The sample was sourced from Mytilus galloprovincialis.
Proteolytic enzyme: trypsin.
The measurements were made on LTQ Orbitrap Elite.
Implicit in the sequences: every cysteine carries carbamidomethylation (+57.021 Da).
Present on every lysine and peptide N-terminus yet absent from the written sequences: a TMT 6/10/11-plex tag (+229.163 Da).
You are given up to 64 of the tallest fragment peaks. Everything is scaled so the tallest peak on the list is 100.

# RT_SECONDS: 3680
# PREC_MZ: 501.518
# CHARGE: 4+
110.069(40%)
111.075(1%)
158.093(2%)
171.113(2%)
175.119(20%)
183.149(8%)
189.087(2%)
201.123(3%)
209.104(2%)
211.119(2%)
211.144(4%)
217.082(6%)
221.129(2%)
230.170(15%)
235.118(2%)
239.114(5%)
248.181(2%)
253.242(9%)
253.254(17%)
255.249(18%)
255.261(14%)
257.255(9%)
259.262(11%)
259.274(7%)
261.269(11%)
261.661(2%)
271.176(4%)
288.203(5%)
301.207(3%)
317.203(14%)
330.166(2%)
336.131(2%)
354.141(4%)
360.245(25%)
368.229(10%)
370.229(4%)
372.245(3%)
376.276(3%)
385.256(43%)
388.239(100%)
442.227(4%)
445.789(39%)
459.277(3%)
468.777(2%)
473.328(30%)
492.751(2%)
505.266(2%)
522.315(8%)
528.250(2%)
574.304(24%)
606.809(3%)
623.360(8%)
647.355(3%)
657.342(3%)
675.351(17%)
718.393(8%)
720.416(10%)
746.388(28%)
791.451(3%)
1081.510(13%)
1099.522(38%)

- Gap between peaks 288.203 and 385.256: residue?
  The difference is 97.053, which corresponds to proline (P), residue mass 97.053.

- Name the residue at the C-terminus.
  The residue is arginine (R).

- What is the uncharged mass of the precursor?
  2002.043 Da [(m/z − 1.00728) × 4].

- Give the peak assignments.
  175.119 → y1 +R
288.203 → y2 +I
385.256 → y3 +P
522.315 → y4 +H
261.661 → y4(2+)
623.360 → y5 +T
720.416 → y6 +P
791.451 → y7 +A
301.207 → b1 +A
372.245 → b2 +A
459.277 → b3 +S
574.304 → b4 +D
675.351 → b5 +T
746.388 → b6 +A
442.227 → b7(2+) +H
492.751 → b8(2+) +T
1099.522 → b9 +D
606.809 → b10(2+) +L
158.093 → y1-NH3
271.176 → y2-NH3
368.229 → y3-NH3
657.342 → b5-H2O
1081.510 → b9-H2O
647.355 → a5
718.393 → a6
183.149 → PI-CO internal
189.087 → DT-CO internal
209.104 → AH internal
211.119 → HT-CO internal
211.144 → PI internal
217.082 → DT internal
235.118 → HP internal
239.114 → HT internal
330.166 → TDL internal
336.131 → HTD-H2O internal
354.141 → HTD internal
230.170 → tag ion

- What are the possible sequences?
  AASDTAHTDLAPTHPIR
Confidence: 0.99

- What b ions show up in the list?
  b1, b2, b3, b4, b5, b6, b7, b8, b9 and b10.

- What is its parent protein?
  14-3-3 protein epsilon (MGAL_10B038779, A0A8B6GKK5), residues 308 to 324.

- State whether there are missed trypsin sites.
  None were missed.

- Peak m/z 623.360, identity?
  Ion y5 is the peak at m/z 623.360: the last 5 residues (THPIR), charge 1+.